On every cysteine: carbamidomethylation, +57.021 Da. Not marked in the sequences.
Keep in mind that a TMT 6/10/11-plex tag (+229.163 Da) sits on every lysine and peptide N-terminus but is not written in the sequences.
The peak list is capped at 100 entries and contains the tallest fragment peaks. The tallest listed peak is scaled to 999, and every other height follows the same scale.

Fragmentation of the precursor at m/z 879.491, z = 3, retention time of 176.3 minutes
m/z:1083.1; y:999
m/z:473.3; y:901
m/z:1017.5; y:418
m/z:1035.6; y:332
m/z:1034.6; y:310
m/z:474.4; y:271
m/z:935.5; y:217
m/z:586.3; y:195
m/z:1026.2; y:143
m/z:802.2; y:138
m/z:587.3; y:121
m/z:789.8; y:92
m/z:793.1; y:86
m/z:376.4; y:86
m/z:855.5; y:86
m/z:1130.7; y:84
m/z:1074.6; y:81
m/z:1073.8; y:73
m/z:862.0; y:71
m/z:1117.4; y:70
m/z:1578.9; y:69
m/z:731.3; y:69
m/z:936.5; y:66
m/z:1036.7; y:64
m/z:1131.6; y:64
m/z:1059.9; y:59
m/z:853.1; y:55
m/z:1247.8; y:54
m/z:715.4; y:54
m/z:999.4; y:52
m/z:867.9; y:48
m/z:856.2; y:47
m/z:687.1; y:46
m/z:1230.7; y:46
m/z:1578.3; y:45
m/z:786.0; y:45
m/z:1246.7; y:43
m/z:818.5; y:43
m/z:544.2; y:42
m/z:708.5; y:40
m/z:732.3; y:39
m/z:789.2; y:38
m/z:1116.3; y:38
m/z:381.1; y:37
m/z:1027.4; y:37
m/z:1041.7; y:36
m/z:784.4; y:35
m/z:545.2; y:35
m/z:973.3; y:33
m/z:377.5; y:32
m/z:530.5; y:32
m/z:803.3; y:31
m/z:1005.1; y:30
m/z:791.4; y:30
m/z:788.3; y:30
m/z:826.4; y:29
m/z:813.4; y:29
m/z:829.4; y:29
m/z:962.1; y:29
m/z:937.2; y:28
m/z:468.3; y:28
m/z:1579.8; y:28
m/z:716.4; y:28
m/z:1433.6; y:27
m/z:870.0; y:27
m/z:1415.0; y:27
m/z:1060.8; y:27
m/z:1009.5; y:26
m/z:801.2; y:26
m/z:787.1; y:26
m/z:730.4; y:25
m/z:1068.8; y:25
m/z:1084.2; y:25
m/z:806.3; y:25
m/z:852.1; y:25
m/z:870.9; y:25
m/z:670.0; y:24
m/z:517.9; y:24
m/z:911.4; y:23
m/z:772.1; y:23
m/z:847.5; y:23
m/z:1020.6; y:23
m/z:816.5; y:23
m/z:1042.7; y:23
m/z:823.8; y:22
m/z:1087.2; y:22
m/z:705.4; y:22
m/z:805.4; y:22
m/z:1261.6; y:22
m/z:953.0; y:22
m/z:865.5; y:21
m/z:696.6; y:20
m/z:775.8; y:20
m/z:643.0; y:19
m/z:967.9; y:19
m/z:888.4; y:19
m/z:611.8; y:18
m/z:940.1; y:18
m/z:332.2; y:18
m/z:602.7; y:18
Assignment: QFLLGFVPDPAYWGTEIPK (0.99)
Mods: only the fixed ones; Elemental formula: C123[13C]8H192N24[15N]2O31
Annotation:
376.4	y(1)
473.3	y(2)
474.4	y(2)+i
586.3	y(3)
715.4	y(4)
716.4	y(4)+i
731.3	b(4)
732.3	b(4)+i
789.8	b(12)^2
793.1	y(12)-H2O^2
802.2	y(12)^2
816.5	y(5)
855.5	y(6)-H2O
935.5	b(6)
936.5	b(6)+i
1026.2	b(16)^2
1034.6	b(7)
1246.7	b(9)

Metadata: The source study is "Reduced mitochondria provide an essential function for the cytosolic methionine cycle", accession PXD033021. The sample analysed here came from Paratrimastix pyriformis. Recorded for this sample: material: cells; tmt channels: differential centrifugation subcellular fractions (LOPIT). Protein digestion was performed with trypsin. The peptide ions were fragmented by CID; the mass spectrometer was Orbitrap Fusion. The fragment scans are low resolution (about ±0.5 m/z).